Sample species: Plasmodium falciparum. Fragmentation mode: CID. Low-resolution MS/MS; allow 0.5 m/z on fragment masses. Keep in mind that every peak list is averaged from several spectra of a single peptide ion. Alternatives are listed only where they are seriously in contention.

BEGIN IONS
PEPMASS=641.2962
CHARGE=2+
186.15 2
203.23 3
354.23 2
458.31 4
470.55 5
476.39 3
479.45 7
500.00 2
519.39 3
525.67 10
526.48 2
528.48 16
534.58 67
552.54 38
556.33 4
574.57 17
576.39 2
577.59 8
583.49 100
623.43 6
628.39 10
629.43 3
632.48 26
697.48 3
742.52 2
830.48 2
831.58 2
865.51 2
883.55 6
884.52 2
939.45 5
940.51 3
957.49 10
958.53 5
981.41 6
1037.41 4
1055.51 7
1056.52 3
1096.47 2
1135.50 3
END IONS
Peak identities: 576.39 -> y5, 830.48 -> y7 +SS(+79.97), 1096.47 -> y9 +S(+79.97)V, 577.59 -> y10++ +G, 186.15 -> b2 +KG, 458.31 -> y4-NH3, 500.00 -> y9-H3PO4++, 1055.51 -> y10-H3PO4, 528.48 -> y10-H3PO4++, 354.23 -> b4-H3PO4, 1037.41 -> b10-H3PO4, 519.39 -> b10-H3PO4++, 632.48 -> precursor-H2O++, 1056.52 -> y10-H3PO4 isotope
Rank 1: KGS(+79.97)VSS(+79.97)TISKK (confidence 45%); alternatively KGS(+79.97)VS(+79.97)STISKK (confidence 40%); alternatively KGS(+79.97)VSSTIS(+79.97)KK (confidence 15%)